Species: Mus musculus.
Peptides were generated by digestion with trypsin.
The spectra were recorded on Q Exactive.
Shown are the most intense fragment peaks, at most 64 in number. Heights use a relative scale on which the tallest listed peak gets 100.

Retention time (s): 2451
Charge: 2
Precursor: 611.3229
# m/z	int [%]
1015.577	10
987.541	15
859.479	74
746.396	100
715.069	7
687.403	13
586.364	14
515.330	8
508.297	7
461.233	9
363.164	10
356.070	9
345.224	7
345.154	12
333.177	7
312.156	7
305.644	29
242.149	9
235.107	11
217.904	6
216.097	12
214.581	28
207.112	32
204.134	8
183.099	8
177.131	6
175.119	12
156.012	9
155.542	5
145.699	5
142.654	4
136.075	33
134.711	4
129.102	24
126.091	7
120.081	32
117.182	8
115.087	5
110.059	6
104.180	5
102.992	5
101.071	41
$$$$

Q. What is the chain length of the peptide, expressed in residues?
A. Residues: 10.

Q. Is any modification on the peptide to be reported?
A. Yes. Present: carbamidomethylation on C5 and acetylation on K7.

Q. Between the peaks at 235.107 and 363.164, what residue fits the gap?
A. The residue mass of glutamine (Q) is 128.059, which matches the gap of 128.057.

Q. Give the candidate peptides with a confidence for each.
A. FSQIC[+57.0215]AK[+42.0106]AVR, probability 99%

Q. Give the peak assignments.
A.
Imm-Q	101.071
Imm-F	120.081
Imm-K(ac)-NH3	126.091
y1	175.119
a2	207.112
internal-SQ	216.097
b2	235.107
internal-QI	242.149
b3-H2O	345.154
y3	345.224
b3	363.164
y4	515.330
y5	586.364
y6	746.396
y7	859.479
y8	987.541

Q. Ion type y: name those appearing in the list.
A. y1, y3, y4, y5, y6, y7 and y8.

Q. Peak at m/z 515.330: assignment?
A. The peak at m/z 515.330 belongs to y4, i.e. the last 4 residues (KAVR), charge 1+.

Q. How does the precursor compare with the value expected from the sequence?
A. The calculated m/z is 611.3241, so the error is -1.9 ppm.

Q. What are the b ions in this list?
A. b2 and b3.